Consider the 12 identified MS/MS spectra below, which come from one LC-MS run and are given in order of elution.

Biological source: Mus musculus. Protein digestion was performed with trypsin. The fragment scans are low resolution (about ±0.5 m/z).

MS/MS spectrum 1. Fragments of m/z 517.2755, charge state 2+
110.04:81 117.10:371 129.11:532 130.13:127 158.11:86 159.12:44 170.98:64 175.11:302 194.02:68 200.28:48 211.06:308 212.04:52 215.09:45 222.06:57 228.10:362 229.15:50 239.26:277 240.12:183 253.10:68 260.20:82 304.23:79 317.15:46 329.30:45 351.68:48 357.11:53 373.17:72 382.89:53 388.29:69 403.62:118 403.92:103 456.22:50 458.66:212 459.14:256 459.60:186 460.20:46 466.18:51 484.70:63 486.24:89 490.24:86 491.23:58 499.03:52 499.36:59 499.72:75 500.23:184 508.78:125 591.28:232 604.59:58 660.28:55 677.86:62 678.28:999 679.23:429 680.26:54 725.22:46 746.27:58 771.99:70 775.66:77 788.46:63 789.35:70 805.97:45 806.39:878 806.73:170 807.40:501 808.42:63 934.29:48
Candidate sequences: {"VQKSTWER": "99%"}
Modified residues: none | Theoretical neutral mass: 1032.5352 Da | Precursor error: +1.2 ppm | Intensity explained: 43% | Bonds covered: 6 of 7 | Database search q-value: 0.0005
Fragment assignments: {"y5": 678.28, "y6": 806.39, "y5 isotope": 679.23, "b2": 228.10, "b2-NH3": 211.06, "y1": 175.11, "y4": 591.28, "y6++": 403.62, "y3": 490.24, "y1-NH3": 158.11, "y2": 304.23, "y6-NH3": 789.35, "y6-H2O": 788.46, "y5-H2O": 660.28}

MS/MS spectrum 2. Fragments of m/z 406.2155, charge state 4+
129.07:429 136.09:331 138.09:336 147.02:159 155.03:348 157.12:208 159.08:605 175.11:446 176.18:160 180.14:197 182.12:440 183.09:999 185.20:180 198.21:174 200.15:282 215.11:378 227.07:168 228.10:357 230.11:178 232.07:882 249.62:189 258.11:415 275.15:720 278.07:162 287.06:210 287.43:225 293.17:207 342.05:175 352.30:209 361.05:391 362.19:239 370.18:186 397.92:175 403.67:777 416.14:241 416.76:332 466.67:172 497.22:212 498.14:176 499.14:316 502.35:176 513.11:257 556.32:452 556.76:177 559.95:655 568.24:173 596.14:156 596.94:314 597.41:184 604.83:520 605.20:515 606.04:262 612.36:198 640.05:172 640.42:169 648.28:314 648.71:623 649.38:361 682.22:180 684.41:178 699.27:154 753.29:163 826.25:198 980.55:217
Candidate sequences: {"VQVSPERTQVHEGR": "99%"}
Modified residues: none | Theoretical neutral mass: 1620.8332 Da | Precursor error: -0.2 ppm | Intensity explained: 29% | Bonds covered: 11 of 13 | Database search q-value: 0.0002 | From protein: Basement membrane-specific heparan sulfate proteoglycan core protein (Hspg2, Q05793) | Residues: 1957-1970 | Species: Mus musculus
Fragment assignments: {"y2": 232.07, "y10+++": 403.67, "y11++": 648.71, "y10++": 604.83, "y9++": 556.32, "y1": 175.11, "y3": 361.05, "b2": 228.10, "a2": 200.15, "b9++": 513.11, "y7": 826.25, "y4++": 249.62, "y4": 498.14, "b6": 640.42}

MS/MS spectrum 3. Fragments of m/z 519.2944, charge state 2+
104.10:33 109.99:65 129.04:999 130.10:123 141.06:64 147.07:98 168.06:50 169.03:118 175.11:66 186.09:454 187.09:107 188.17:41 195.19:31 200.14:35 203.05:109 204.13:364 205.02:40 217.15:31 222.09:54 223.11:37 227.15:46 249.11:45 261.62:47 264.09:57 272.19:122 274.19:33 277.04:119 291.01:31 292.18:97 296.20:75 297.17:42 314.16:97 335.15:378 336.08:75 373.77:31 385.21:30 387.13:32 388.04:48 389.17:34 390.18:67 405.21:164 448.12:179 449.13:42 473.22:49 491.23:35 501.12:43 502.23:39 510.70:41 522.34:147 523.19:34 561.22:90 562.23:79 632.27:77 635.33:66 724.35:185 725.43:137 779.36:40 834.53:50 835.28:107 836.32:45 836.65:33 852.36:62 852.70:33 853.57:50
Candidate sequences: {"GKQYLIMGK": "99%"}
Modified residues: none | Theoretical neutral mass: 1036.5739 Da | Precursor error: +0.3 ppm | Intensity explained: 52% | Bonds covered: 7 of 8 | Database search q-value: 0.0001
Fragment assignments: {"y1-H2O": 129.04, "b2": 186.09, "y3": 335.15, "y2": 204.13, "y6": 724.35, "y4": 448.12, "b2-NH3": 169.03, "y1": 147.07, "b3": 314.16, "y5": 561.22, "b3-H2O": 296.20, "y7": 852.36, "b2-H2O": 168.06, "y4 isotope": 449.13, "immonium M": 104.10}

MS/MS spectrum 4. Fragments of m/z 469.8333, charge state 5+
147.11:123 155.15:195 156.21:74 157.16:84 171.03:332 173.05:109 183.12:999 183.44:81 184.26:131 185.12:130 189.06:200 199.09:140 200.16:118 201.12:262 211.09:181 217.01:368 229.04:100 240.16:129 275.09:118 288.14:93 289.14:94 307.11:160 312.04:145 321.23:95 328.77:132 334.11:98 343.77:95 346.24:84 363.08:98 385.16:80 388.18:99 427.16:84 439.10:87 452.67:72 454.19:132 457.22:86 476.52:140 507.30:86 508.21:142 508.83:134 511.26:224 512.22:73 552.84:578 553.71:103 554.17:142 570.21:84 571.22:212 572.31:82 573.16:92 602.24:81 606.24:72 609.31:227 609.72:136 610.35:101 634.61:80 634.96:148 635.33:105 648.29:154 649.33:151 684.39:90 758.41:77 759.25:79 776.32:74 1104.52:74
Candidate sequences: {"EVTDPAKC(+57.02)NLLAEKQHGFC(+57.02)K": "99%"}
Modified residues: carbamidomethylation on C8 and carbamidomethylation on C19 | Theoretical neutral mass: 2344.1304 Da | Precursor error: -0.1 ppm | Intensity explained: 31% | Bonds covered: 12 of 19 | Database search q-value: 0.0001 | From protein: Alpha-2-HS-glycoprotein (Ahsg, P29699) | Residues: 212-231 | Species: Mus musculus
Fragment assignments: {"y9++": 552.84, "a2": 201.12, "y10++": 609.31, "y4": 511.26, "b2-H2O": 211.09, "y2": 307.11, "y5": 648.29, "y3": 454.19, "y1": 147.11, "b2": 229.04, "y2-H2O": 289.14, "b4-H2O": 427.16, "y15+++": 602.24, "y16+++": 634.61, "y6-NH3": 759.25, "y6-H2O": 758.41, "y9": 1104.52, "y6": 776.32, "y4 isotope": 512.22, "y7++": 452.67}

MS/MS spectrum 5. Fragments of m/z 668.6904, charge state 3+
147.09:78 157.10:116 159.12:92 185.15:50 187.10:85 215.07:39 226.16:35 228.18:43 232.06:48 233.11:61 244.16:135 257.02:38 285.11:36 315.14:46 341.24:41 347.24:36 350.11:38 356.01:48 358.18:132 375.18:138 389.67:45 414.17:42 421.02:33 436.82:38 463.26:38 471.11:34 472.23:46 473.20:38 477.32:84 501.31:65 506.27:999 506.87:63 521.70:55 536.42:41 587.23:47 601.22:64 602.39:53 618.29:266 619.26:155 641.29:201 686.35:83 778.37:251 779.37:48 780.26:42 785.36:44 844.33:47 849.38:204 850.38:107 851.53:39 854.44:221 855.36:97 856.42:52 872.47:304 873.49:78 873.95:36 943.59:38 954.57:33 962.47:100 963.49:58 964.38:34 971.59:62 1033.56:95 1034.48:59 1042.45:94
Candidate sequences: {"SVVKGVTGGSVAIAC(+57.02)PYNPK": "99%"}
Modified residues: carbamidomethylation on C15 | Theoretical neutral mass: 2003.0510 Da | Precursor error: -0.8 ppm | Intensity explained: 48% | Bonds covered: 12 of 19 | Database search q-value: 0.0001 | From protein: Polymeric immunoglobulin receptor (Pigr, O70570) | Residues: 356-375 | Species: Mus musculus
Fragment assignments: {"b10": 872.47, "y5": 618.29, "y6": 778.37, "b10-H2O": 854.44, "y7": 849.38, "y2": 244.16, "y3": 358.18, "y7 isotope": 850.38, "y8": 962.47, "b10-H2O isotope": 855.36, "y9": 1033.56, "b12": 1042.45, "a2": 159.12, "b2": 187.10, "b11-H2O++": 477.32, "b10 isotope": 873.49, "y1": 147.09, "b11": 971.59, "y9 isotope": 1034.48, "y8 isotope": 963.49, "y6 isotope": 779.37, "y6++": 389.67, "b9": 785.36, "b4": 414.17, "b10++": 436.82, "y2-H2O": 226.16}

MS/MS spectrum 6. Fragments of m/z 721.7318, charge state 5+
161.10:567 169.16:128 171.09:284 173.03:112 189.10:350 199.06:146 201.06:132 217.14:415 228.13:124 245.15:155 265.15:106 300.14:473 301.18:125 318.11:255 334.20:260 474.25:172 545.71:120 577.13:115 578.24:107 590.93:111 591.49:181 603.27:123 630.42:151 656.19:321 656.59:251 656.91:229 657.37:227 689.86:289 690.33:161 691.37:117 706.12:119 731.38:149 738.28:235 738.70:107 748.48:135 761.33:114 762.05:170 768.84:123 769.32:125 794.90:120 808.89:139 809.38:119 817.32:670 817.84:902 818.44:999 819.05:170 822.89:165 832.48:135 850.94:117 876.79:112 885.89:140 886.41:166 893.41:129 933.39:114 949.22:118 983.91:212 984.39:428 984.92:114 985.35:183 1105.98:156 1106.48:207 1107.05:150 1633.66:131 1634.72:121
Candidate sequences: {"TSELSVKSC(+57.02)ESDAPFPVHPGTPEC(+57.02)C(+57.02)TKEGLER": "90%"}
Modified residues: carbamidomethylation on C9, carbamidomethylation on C24 and carbamidomethylation on C25 | Theoretical neutral mass: 3603.6280 Da | Precursor error: -1.5 ppm | Intensity explained: 45% | Bonds covered: 12 of 31 | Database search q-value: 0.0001 | From protein: Vitamin D-binding protein (Gc, P21614) | Residues: 88-119 | Species: Mus musculus
Fragment assignments: {"b23+++": 818.44, "y14++": 817.84, "a2": 161.10, "b3-H2O": 300.14, "y17++": 984.39, "b2": 189.10, "y11++": 689.86, "b2-H2O": 171.09, "b3": 318.11, "y17+++": 656.59, "y19++": 1106.48, "y4": 474.25, "y6": 731.38, "y15++": 885.89, "y7 or b8": 832.48, "y14": 1633.66, "y5": 603.27, "y13++": 768.84, "y14 isotope": 1634.72}

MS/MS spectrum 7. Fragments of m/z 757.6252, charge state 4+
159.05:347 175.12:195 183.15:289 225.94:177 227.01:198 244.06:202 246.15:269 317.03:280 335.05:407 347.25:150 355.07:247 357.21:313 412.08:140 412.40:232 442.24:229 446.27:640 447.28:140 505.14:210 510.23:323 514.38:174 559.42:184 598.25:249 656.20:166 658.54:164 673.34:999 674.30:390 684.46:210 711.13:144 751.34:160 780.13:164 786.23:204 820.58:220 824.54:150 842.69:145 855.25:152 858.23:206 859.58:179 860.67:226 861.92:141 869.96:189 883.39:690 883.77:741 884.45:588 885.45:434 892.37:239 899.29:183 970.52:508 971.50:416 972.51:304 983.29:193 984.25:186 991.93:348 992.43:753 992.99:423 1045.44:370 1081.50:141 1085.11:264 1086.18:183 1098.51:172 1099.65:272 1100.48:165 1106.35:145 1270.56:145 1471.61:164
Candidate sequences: {"SSC(+57.02)LGPEKWPGAC(+57.02)KENQQSPINIVTAR": "99%"}
Modified residues: carbamidomethylation on C3 and carbamidomethylation on C13 | Theoretical neutral mass: 3026.4702 Da | Precursor error: +0.5 ppm | Intensity explained: 43% | Bonds covered: 14 of 26 | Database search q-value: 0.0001
Fragment assignments: {"y6": 673.34, "y18++": 992.43, "y8": 883.39, "y4": 446.27, "y9": 970.52, "b3": 335.05, "y6 isotope": 674.30, "b9": 1045.44, "immonium W": 159.05, "b3-H2O": 317.03, "y2": 246.15, "y19++": 1085.11, "b16-H2O++": 892.37, "y8++": 442.24, "b5": 505.14, "y1": 175.12, "y5": 559.42, "y10": 1098.51, "y3": 347.25, "b12": 1270.56, "y10-NH3": 1081.50, "y4 isotope": 447.28}

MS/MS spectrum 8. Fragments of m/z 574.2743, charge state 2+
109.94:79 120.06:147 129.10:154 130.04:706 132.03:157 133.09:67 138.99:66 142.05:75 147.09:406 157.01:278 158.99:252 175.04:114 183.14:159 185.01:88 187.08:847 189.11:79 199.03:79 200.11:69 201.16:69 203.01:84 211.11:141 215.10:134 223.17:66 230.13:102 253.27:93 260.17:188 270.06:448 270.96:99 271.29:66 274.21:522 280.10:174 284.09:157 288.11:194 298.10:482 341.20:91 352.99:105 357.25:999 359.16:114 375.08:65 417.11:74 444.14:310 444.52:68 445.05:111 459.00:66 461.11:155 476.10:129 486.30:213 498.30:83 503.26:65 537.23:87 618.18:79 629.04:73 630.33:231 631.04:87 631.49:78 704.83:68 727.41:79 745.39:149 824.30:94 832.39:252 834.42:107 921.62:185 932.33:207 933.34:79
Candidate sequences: {"EWSDWSPLK": "99%"}
Modified residues: none | Theoretical neutral mass: 1146.5346 Da | Precursor error: -0.5 ppm | Intensity explained: 39% | Bonds covered: 7 of 8 | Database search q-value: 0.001 | From protein: Leukemia inhibitory factor receptor (Lifr, P42703) | Residues: 229-237 | Species: Mus musculus
Fragment assignments: {"y3": 357.25, "y1-NH3": 130.04, "b2-H2O": 298.10, "y1": 147.09, "y4": 444.14, "immonium W": 158.99, "y7": 832.39, "y5": 630.33, "a2": 288.11, "y2": 260.17, "y1-H2O": 129.10, "y6": 745.39, "y6-H2O": 727.41, "a3": 375.08}

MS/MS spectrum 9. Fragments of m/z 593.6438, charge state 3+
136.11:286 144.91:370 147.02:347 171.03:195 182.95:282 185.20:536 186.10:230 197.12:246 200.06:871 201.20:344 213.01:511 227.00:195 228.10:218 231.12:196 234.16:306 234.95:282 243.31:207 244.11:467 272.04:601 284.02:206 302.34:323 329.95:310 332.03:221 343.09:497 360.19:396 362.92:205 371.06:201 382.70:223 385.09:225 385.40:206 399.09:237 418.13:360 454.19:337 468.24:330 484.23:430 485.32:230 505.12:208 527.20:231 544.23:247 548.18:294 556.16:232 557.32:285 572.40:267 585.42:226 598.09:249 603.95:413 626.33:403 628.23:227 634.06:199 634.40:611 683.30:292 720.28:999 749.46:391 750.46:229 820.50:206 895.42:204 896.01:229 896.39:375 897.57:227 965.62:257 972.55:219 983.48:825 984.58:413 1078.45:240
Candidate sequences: {"LVDGVAQISFDSETAVK": "99%"}
Modified residues: none | Theoretical neutral mass: 1777.9098 Da | Precursor error: -0.1 ppm | Intensity explained: 30% | Bonds covered: 10 of 16 | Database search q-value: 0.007
Fragment assignments: {"y9": 983.48, "y6": 634.40, "a2": 185.20, "b2": 213.01, "b5": 484.23, "y9 isotope": 984.58, "y7": 749.46, "y8": 896.39, "y4": 418.13, "y1": 147.02, "b7": 683.30, "b8++": 399.09, "y7 isotope": 750.46, "y8 isotope": 897.57, "b4": 385.09, "y2-H2O": 228.10}

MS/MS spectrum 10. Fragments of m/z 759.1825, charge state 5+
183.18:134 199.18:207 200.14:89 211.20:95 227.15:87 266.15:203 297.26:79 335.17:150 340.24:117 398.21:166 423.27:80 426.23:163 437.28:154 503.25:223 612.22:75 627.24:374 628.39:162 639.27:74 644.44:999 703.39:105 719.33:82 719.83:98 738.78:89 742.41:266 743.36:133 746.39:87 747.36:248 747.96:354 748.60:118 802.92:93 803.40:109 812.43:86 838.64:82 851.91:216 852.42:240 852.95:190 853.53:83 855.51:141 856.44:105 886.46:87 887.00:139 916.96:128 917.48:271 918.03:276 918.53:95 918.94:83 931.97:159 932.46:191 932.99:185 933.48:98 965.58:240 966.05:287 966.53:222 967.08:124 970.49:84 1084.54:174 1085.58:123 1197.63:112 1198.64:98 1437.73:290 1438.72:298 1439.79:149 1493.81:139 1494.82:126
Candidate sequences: {"LIDALESHRDTWPPAC(+57.02)PPLEPAKLNDIDGFFTR": "90%"}
Modified residues: carbamidomethylation on C16 | Theoretical neutral mass: 3790.8777 Da | Precursor error: -0.4 ppm | Intensity explained: 42% | Bonds covered: 12 of 32 | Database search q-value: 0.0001 | From protein: Sulfhydryl oxidase 1 (Qsox1, Q8BND5) | Residues: 153-185 | Species: Mus musculus
Fragment assignments: {"y17+++": 644.44, "y5": 627.24, "b12 isotope": 1438.72, "b12": 1437.73, "y16++": 917.48, "y6 or b7": 742.41, "b15++": 852.42, "y17++": 965.58, "a2": 199.18, "y9": 1084.54, "y5 isotope": 628.39, "b16++": 931.97, "y7": 855.51, "y13": 1493.81, "y13 isotope": 1494.82, "y10": 1197.63, "b12++": 719.83, "b2": 227.15, "y8": 970.49, "y3": 423.27}

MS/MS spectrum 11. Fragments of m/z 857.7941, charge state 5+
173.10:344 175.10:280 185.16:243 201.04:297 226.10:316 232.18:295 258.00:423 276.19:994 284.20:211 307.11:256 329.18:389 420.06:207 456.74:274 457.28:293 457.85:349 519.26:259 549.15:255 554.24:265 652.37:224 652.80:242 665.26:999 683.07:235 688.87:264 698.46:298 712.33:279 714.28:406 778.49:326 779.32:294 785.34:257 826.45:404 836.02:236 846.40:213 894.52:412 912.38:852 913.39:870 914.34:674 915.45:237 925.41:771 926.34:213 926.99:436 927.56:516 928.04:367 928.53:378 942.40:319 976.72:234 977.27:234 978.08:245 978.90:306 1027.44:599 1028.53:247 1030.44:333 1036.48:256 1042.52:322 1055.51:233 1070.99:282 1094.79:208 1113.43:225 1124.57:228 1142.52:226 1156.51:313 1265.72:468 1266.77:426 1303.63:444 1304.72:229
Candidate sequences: {"KFSSSTFEQVNQLVKEVVSLTEEC(+57.02)C(+57.02)AEGADPTC(+57.02)YDTR": "90%"}
Modified residues: carbamidomethylation on C24, carbamidomethylation on C25 and carbamidomethylation on C33 | Theoretical neutral mass: 4283.9297 Da | Precursor error: +1.0 ppm | Intensity explained: 28% | Bonds covered: 11 of 36 | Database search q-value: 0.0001 | From protein: Vitamin D-binding protein (Gc, P21614) | Residues: 51-87 | Species: Mus musculus
Fragment assignments: {"y2 or b2": 276.19, "y7": 912.38, "y8": 1027.44, "b16++": 926.99, "y5": 714.28, "b8++": 457.85, "b9": 1042.52, "b4++": 226.10, "y1": 175.10, "y7++": 456.74, "y4": 554.24, "b5-H2O": 519.26, "b7": 785.34, "y8 isotope": 1028.53, "b17++": 976.72, "b10-NH3 or y29+++": 1124.57}

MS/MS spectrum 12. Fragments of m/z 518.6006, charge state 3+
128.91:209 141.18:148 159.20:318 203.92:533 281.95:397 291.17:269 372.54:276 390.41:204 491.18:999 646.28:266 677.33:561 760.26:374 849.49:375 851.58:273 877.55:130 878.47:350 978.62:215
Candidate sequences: {"GENYRGTVSVTVSGK": "90%"}
Modified residues: none | Theoretical neutral mass: 1552.7845 Da | Precursor error: -2.9 ppm | Intensity explained: 51% | Bonds covered: 4 of 14 | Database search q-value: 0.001 | From protein: Plasminogen (Plg, P20918) | Residues: 280-294 | Species: Mus musculus
Fragment assignments: {"y5": 491.18, "b6 or y7": 677.33, "y2": 203.92, "a2": 159.20, "y3": 291.17, "y4": 390.41, "y9 or b8": 877.55}